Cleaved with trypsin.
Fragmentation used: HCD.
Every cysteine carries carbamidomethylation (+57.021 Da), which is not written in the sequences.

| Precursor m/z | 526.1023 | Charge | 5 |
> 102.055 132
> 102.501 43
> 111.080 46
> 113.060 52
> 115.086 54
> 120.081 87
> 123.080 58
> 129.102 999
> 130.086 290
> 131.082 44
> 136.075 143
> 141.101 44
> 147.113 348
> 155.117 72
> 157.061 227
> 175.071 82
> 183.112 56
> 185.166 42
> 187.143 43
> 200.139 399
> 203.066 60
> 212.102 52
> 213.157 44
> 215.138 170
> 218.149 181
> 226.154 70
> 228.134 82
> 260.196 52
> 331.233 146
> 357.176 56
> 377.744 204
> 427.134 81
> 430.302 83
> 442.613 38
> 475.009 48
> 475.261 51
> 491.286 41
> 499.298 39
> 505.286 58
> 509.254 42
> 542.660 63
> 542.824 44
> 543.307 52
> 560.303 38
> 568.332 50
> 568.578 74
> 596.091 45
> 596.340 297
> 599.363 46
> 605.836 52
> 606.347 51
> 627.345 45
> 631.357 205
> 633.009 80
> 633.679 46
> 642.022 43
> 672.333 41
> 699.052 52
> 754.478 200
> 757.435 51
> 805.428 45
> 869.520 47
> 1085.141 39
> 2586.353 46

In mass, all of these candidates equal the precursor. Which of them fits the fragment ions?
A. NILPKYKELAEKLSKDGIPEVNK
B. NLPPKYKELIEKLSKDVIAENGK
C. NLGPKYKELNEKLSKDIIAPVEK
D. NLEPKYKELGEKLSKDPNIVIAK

Answer: D (NLEPKYKELGEKLSKDPNIVIAK). b and y ions that find a matching peak: 3 for A, 2 for B, 3 for C and 14 for D.

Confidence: 0.99
Ions assigned: 102.055 Imm-E, 129.102 y1-H2O, 130.086 y1-NH3, 136.075 Imm-Y, 147.113 y1, 200.139 a2, 218.149 y2, 228.134 b2, 331.233 y3, 357.176 b3, 377.744 y7^2+, 430.302 y4, 442.613 y12^3+, 499.298 y9^2+, 542.824 y10^2+, 599.363 y11^2+, 754.478 y7, 757.435 y20^3+, 869.520 y8